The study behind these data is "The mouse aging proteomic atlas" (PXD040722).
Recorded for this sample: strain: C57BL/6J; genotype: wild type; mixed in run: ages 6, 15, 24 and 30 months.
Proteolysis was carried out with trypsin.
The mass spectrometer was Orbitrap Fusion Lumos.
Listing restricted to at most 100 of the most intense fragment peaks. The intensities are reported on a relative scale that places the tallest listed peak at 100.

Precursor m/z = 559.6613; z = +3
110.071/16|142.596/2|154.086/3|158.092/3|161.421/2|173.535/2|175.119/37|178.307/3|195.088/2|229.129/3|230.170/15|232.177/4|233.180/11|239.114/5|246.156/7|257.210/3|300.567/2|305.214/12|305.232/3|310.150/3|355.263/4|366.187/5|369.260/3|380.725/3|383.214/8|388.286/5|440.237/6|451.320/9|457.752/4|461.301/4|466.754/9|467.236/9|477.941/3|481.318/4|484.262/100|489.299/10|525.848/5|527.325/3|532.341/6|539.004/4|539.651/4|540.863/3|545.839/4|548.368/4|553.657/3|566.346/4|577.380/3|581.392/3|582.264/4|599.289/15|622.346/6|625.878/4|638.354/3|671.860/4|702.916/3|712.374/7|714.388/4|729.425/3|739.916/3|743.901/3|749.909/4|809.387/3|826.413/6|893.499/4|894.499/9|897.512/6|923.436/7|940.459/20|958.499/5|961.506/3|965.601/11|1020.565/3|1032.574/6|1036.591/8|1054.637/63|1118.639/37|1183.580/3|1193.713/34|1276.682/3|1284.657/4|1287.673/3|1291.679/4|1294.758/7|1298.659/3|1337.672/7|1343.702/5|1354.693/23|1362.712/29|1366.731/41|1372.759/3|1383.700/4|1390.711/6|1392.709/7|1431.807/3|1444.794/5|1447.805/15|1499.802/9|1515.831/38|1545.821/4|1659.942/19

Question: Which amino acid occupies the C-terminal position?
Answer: That is arginine (R).

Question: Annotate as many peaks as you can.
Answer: 175.119 is y(1) +R; 246.156 is y(2) +A; 383.214 is y(3) +H; 484.262 is y(4) +T; 599.289 is y(5) +D; 712.374 is y(6) +I; 826.413 is y(7) +N; 940.459 is y(8) +N; 369.260 is b(1)(2+) +[TMTpro]-K[TMTpro]; 965.601 is b(3) +NN; 1193.713 is b(5) +ID; 1294.758 is b(6) +T; 1431.807 is b(7) +H; 158.092 is y(1)-17; 229.129 is y(2)-17; 366.187 is y(3)-17; 467.236 is y(4)-17; 582.264 is y(5)-17; 809.387 is y(7)-17; 923.436 is y(8)-17; 553.657 is prec-18(3+); 310.150 is internal THA; 110.071 is imm(H); 305.214 is whole tag

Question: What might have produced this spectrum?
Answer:
1. [TMTpro]-K[TMTpro]NNIDTHAR (firm, 99%)

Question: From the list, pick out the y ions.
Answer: y1, y2, y3, y4, y5, y6, y7 and y8.

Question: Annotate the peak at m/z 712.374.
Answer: The peak at m/z 712.374 is the ion y(6), which here means the last 6 residues (IDTHAR), charge 1+.